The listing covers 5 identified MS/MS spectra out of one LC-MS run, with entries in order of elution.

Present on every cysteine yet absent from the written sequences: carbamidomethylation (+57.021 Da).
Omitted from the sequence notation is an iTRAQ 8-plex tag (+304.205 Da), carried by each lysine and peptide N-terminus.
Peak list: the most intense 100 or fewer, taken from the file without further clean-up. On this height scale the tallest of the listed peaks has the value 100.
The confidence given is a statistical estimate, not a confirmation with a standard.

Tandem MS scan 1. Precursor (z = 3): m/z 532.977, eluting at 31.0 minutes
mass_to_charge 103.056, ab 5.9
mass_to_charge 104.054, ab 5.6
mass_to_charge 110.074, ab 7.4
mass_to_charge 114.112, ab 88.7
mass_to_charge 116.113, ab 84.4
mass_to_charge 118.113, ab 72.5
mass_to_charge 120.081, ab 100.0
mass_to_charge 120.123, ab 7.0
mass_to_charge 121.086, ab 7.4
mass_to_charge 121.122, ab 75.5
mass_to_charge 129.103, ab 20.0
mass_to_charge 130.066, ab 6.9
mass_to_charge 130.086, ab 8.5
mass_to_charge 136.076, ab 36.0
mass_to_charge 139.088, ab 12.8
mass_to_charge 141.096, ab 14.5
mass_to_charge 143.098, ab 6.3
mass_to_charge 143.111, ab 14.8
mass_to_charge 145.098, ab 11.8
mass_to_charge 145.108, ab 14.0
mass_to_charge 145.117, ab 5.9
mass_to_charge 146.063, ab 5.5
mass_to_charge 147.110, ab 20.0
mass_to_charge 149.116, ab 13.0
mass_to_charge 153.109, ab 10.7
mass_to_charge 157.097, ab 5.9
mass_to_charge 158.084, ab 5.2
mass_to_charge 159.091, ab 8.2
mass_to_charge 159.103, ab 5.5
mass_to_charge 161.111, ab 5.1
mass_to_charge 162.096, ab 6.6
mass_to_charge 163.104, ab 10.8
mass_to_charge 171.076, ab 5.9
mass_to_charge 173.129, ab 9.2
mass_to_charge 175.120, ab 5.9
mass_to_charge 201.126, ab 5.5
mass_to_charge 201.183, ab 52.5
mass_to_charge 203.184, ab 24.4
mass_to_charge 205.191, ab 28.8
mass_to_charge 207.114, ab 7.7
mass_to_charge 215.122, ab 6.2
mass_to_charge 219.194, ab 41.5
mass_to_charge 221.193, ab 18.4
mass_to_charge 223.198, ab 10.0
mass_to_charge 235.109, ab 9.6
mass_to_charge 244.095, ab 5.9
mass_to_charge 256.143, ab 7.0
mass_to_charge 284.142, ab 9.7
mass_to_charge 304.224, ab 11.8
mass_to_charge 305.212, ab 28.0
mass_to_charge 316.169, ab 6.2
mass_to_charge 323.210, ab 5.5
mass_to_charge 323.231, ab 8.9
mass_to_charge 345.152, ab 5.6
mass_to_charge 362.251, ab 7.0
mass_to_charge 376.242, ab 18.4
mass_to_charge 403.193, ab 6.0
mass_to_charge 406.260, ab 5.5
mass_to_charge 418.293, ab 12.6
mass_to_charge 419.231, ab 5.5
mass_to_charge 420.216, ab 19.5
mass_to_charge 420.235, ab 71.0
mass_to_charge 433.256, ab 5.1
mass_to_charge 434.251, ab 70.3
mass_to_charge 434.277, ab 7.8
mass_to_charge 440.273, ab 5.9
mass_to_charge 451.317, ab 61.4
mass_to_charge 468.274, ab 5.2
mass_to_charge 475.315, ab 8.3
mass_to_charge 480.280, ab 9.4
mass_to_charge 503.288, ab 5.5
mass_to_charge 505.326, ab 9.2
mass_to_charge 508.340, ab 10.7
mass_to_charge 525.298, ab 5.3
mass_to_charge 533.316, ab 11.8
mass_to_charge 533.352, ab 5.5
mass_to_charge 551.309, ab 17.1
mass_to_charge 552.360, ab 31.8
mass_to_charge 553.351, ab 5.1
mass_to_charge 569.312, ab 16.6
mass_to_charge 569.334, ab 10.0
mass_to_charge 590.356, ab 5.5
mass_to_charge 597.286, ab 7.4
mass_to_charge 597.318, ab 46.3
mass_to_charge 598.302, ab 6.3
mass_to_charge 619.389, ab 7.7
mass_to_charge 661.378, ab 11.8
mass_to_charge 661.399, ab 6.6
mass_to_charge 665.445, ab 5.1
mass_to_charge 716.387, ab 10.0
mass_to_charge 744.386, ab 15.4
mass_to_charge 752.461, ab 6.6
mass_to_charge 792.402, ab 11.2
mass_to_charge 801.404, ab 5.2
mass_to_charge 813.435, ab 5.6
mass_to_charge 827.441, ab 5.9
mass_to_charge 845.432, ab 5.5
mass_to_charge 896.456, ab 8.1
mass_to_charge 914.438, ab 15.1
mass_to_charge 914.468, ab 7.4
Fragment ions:
114.112 reporter ion
116.113 reporter ion
121.122 reporter ion
118.113 reporter ion
434.251 b_1
451.317 y_1
597.318 b_2
136.076 immonium Y
552.360 y_2
305.212 intact tag
569.312 a_2
744.386 b_3
716.387 a_3
914.468 b_5-18
120.123 reporter ion
406.260 a_1
845.432 b_4
665.445 y_3
Leading candidate: EYFTSLTK (prob. 0.90)

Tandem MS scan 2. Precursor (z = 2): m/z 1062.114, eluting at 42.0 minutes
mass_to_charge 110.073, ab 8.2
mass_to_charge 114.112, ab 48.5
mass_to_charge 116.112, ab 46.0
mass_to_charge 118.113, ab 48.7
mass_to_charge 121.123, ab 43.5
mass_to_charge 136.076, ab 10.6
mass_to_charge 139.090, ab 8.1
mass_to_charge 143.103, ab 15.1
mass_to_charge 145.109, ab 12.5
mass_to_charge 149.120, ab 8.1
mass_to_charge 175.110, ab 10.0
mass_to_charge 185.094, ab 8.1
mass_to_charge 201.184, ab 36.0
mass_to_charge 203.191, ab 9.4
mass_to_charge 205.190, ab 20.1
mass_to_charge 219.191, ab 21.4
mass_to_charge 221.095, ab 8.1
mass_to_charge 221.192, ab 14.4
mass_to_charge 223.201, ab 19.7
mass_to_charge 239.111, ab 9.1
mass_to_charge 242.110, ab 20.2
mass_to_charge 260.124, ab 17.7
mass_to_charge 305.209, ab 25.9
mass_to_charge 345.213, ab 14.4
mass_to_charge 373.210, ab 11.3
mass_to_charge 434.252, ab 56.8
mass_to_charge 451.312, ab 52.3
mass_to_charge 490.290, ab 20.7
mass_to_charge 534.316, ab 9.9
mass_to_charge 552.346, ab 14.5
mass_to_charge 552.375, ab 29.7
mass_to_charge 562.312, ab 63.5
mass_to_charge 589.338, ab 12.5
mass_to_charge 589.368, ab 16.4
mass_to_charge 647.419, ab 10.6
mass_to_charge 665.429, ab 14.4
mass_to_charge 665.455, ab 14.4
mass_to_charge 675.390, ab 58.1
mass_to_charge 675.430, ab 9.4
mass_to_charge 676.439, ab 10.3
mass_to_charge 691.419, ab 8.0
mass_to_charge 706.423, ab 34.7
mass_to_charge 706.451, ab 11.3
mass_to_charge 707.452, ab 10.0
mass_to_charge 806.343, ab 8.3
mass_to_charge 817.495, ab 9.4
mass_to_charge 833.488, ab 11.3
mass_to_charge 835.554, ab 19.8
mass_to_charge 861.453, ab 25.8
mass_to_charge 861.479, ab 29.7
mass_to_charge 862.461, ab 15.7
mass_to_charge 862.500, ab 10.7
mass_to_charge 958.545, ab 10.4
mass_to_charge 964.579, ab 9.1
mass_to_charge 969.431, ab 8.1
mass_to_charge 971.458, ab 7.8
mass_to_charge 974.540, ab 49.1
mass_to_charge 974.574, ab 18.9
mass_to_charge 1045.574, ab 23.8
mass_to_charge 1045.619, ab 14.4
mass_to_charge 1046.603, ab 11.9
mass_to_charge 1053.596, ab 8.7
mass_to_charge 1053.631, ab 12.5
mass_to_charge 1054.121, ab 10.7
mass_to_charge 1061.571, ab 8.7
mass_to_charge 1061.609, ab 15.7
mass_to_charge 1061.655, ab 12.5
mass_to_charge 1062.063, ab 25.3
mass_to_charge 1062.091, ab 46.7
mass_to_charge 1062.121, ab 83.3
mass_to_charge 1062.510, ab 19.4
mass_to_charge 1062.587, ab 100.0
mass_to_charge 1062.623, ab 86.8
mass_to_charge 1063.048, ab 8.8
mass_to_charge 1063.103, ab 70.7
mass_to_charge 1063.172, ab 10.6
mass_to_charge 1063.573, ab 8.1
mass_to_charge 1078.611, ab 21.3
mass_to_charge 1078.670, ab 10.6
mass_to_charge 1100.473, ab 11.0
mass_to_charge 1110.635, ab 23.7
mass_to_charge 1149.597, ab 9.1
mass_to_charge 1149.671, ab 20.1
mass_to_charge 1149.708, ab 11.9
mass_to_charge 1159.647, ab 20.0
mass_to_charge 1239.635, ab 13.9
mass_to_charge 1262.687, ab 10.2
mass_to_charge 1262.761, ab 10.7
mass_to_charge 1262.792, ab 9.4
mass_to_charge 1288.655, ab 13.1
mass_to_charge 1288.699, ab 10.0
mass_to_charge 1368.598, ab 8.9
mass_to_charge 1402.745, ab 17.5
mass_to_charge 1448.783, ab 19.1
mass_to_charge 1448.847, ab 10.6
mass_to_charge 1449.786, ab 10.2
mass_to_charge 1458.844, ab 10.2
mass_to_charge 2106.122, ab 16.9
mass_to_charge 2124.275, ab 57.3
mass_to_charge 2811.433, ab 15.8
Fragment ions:
1062.623 prec^2+ 13C
1062.121 prec^2+
562.312 b_2
675.390 b_3
434.252 b_1
451.312 y_1
118.113 reporter ion
114.112 reporter ion
116.112 reporter ion
121.123 reporter ion
552.375 y_2
861.479 b_4
1149.671 y_8
1159.647 b_7
835.554 y_5
974.574 b_5
665.455 y_3
1045.619 b_6
833.488 a_4
1262.761 y_9
1448.847 y_10
1288.699 b_8
534.316 a_2
964.579 y_6
Leading candidate: EQLWLANEGLITK (prob. 0.99)

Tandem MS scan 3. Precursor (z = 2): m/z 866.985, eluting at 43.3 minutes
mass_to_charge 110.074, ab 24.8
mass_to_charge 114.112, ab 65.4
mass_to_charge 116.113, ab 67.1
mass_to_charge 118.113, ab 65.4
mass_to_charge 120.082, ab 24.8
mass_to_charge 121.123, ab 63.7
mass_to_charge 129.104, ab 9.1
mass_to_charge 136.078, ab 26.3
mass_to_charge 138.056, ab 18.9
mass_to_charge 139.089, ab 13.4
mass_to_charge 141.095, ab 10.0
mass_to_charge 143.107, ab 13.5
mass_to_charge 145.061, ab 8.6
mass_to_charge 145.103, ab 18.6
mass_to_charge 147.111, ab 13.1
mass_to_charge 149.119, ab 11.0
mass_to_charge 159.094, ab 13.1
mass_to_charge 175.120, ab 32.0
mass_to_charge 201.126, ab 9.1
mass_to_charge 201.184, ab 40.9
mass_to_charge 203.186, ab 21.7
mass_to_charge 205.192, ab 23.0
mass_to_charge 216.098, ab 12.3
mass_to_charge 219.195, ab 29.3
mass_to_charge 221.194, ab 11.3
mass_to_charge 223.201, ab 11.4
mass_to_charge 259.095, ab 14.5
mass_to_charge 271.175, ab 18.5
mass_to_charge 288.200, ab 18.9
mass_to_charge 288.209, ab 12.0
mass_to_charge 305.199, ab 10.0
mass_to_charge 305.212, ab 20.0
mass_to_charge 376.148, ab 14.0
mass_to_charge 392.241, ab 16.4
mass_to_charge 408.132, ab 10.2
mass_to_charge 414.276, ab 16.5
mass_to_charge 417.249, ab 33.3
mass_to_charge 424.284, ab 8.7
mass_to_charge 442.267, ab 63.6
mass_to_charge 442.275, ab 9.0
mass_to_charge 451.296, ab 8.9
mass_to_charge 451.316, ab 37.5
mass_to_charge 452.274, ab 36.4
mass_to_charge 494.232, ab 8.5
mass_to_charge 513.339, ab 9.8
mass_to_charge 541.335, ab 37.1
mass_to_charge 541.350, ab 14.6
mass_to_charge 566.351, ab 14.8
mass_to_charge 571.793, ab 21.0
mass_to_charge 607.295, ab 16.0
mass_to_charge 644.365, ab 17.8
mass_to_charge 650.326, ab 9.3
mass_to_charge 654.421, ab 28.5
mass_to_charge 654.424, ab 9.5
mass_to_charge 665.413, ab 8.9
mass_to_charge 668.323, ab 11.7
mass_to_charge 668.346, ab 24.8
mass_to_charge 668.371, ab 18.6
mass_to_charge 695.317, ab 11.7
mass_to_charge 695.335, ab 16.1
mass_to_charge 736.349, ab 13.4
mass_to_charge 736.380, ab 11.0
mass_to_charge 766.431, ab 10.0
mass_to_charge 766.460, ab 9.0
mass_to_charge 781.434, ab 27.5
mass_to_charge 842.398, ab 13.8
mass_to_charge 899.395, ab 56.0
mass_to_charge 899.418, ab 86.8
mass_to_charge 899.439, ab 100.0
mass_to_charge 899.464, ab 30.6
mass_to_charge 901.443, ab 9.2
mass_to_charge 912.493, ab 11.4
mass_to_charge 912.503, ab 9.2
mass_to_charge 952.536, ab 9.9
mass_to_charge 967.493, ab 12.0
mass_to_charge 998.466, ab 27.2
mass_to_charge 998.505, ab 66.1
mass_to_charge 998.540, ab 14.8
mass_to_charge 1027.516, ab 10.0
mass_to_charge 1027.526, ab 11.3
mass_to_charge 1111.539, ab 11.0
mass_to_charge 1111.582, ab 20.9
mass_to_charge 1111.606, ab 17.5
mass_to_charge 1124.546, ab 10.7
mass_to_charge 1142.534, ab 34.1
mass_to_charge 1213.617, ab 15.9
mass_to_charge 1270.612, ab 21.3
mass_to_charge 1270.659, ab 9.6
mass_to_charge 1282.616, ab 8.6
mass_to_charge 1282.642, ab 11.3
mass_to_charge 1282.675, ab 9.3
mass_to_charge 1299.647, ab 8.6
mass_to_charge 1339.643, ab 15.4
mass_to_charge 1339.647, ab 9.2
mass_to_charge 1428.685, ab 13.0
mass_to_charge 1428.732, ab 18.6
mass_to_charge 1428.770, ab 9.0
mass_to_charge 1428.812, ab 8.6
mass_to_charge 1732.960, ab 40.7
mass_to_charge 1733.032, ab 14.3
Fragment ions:
116.113 reporter ion
114.112 reporter ion
118.113 reporter ion
1732.960 prec
451.316 y_1
452.274 b_1
781.434 b_4
668.346 b_3
305.212 intact tag
566.351 y_2
159.094 immonium W
952.536 y_5
1282.675 b_8
766.460 y_4
665.413 y_3
424.284 a_1
Leading candidate: FSELWTVDK (prob. 0.90)

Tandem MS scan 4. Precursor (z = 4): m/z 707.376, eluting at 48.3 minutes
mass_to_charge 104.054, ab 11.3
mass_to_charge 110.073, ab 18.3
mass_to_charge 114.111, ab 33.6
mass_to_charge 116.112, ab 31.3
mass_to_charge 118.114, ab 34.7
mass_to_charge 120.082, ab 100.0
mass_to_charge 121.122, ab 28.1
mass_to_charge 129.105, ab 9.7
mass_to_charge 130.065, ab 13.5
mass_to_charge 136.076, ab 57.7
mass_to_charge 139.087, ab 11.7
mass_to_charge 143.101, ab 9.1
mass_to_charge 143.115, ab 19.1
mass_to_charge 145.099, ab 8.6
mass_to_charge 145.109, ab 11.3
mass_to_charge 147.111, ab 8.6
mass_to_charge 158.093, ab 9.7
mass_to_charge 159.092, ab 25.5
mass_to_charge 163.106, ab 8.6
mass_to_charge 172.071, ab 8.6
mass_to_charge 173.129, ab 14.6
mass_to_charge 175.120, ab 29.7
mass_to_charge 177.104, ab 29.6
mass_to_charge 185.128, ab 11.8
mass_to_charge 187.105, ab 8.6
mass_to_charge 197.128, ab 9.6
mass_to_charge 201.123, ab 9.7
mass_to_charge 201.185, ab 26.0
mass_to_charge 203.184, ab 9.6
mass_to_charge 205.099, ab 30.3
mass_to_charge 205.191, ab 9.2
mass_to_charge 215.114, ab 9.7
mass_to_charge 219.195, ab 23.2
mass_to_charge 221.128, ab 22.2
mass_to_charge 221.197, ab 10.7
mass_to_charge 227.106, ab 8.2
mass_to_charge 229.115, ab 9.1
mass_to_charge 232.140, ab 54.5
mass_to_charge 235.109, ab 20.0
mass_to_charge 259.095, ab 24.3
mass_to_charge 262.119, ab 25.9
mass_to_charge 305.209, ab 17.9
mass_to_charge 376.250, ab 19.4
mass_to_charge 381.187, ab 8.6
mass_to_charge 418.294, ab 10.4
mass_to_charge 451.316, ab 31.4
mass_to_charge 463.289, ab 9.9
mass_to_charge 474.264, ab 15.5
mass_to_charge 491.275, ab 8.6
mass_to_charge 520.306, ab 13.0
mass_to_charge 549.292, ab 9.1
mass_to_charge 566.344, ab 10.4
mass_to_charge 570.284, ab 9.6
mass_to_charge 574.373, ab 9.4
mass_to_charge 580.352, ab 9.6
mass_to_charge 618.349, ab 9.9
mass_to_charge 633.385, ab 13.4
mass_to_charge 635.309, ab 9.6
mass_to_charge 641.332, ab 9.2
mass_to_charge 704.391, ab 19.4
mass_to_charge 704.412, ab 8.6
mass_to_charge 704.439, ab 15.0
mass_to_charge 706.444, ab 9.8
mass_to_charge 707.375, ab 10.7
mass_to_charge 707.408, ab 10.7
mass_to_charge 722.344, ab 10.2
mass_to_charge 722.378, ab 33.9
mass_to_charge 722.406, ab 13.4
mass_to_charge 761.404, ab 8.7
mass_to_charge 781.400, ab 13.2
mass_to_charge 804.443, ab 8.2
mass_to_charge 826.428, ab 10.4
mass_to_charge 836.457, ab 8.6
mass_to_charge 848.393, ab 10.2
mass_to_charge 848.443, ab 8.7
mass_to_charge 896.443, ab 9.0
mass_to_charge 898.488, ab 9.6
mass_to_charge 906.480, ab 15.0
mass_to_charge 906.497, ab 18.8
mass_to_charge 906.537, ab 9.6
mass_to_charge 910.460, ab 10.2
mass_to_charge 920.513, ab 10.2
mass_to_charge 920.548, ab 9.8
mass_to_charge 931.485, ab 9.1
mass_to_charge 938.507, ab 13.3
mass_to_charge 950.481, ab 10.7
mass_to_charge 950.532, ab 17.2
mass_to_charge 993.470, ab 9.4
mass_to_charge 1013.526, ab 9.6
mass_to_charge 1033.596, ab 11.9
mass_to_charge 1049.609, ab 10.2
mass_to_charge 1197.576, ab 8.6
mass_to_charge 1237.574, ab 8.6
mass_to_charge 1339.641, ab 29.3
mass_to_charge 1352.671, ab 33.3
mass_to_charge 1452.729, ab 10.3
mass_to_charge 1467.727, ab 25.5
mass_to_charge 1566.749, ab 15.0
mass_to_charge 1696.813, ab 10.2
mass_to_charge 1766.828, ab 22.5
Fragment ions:
118.114 reporter ion
722.378 b_4
114.111 reporter ion
116.112 reporter ion
175.120 y_1
1339.641 y_12
121.122 reporter ion
376.250 b_1
906.497 b_6
110.073 immonium H
305.209 intact tag
104.054 immonium M
707.375 prec^4+
826.428 y_6
1452.729 y_13
158.093 y_1-17
1197.576 y_10
Leading candidate: ATMNLALAGNILAAGQDAHCQLLR (prob. 0.90)

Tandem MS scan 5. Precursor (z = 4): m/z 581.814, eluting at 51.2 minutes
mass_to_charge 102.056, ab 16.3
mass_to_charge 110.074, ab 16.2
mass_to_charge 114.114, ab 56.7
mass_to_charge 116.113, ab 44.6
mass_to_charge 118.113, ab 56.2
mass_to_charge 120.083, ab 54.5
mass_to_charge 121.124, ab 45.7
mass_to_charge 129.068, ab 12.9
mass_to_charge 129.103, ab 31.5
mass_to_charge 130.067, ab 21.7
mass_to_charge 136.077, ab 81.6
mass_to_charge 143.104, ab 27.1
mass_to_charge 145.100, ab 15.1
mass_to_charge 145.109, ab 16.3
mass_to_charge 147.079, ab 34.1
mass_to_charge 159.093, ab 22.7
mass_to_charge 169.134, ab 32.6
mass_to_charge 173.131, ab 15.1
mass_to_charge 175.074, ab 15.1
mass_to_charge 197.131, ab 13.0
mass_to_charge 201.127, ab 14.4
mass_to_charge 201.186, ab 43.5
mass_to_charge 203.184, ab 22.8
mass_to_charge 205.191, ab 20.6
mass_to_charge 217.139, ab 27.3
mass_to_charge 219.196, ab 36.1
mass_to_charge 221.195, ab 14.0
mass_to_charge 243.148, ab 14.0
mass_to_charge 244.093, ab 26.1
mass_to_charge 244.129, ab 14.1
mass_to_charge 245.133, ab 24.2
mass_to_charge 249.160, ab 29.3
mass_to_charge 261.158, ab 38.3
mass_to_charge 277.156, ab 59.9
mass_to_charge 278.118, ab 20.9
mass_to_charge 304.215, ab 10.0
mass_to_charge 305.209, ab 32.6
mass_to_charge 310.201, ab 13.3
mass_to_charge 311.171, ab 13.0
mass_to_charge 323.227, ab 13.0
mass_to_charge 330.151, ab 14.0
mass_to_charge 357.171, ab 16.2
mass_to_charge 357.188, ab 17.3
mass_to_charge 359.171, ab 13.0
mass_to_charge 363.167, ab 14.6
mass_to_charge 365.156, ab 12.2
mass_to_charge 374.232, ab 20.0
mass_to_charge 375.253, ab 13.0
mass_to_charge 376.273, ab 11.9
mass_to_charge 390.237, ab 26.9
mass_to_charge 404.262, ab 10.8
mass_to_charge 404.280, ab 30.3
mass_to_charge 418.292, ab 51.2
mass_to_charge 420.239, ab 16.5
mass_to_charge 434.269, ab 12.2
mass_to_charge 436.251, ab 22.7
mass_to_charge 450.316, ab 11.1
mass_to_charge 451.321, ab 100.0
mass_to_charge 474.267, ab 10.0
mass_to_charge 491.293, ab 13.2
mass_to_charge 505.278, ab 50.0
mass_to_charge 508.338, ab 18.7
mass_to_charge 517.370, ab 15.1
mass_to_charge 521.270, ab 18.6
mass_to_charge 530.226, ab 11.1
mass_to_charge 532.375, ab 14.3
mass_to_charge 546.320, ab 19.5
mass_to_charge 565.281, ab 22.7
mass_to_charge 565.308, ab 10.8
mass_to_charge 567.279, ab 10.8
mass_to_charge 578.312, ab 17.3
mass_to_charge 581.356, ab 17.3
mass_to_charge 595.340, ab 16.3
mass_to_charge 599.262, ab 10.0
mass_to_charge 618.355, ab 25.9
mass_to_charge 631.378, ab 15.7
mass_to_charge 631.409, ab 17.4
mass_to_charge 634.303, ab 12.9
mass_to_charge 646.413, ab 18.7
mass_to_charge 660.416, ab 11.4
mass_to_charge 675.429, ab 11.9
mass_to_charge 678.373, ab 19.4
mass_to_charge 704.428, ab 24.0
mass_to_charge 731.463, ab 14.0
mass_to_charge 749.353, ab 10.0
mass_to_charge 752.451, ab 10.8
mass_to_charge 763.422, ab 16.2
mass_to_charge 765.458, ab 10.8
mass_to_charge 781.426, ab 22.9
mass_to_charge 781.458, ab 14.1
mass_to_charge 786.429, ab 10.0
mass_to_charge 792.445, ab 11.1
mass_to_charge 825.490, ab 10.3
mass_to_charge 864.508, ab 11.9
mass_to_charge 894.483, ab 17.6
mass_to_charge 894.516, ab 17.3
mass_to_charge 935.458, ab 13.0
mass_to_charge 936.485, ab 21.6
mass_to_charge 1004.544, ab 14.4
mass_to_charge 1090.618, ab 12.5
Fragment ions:
136.077 immonium Y
114.114 reporter ion
118.113 reporter ion
116.113 reporter ion
404.280 b_1
704.428 y_6
565.281 y_15^3+
631.409 b_3
102.056 immonium E
517.370 b_2
1004.544 y_8
Leading candidate: VLNEAVGAMMYHTITLTR (prob. 0.90)

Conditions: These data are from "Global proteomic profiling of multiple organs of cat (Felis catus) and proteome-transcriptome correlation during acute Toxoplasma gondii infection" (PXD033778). The material is from Felis catus. Sample details: time: 7 days post-infection. Digestion was done with trypsin. For these measurements the instrument was TripleTOF 5600.